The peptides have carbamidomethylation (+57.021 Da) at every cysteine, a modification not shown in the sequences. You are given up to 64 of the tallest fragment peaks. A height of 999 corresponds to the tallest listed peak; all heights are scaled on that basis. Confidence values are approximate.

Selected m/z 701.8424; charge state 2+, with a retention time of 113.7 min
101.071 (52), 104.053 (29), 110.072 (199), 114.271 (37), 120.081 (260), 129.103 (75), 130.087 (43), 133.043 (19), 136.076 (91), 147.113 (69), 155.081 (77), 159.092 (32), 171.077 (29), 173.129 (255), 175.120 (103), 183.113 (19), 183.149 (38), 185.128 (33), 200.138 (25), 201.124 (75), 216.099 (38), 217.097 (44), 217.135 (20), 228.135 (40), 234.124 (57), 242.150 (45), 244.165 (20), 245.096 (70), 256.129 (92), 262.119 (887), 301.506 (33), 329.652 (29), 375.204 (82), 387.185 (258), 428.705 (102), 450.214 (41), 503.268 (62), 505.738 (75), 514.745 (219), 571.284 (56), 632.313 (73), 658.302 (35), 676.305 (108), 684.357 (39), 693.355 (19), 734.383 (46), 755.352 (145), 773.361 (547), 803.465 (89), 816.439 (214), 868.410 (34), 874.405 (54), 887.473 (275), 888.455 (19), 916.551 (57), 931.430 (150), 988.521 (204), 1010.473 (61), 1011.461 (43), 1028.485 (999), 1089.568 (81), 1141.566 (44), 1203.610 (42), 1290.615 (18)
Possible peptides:
* FNLPGTPPESMGR (firm, 99%)
Monoisotopic mass: 1401.6711 Da
Backbone bonds with an ion: 8 of 12
Order not fixed by the main ion series: F1-N2, P8-E9, S10-G12
Peak annotations: 104.05 (immonium M) | 120.08 (immonium F) | 155.08 (internal-PG) | 175.12 (y1) | 200.14 (internal-NL-CO) | 228.14 (internal-NL) | 234.12 (a2) | 245.10 (b2-NH3) | 256.13 (internal-PGT) | 262.12 (b2) | 329.65 (y6-H2O^2) | 375.20 (b3) | 387.19 (y7^2) | 428.71 (y8-H2O^2) | 450.21 (y4) | 505.74 (y10-H2O^2) | 514.75 (y10^2) | 571.28 (y11^2) | 658.30 (y6-H2O) | 676.31 (y6) | 755.35 (y7-H2O) | 773.36 (y7) | 874.41 (y8) | 931.43 (y9) | 1010.47 (y10-H2O) | 1011.46 (y10-NH3) | 1028.49 (y10) | 1141.57 (y11)

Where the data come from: The sample: organism: Gallus gallus; fraction: high-pH fraction 7. The digestion used trypsin. Fragmentation was carried out by HCD, with Q Exactive as the instrument.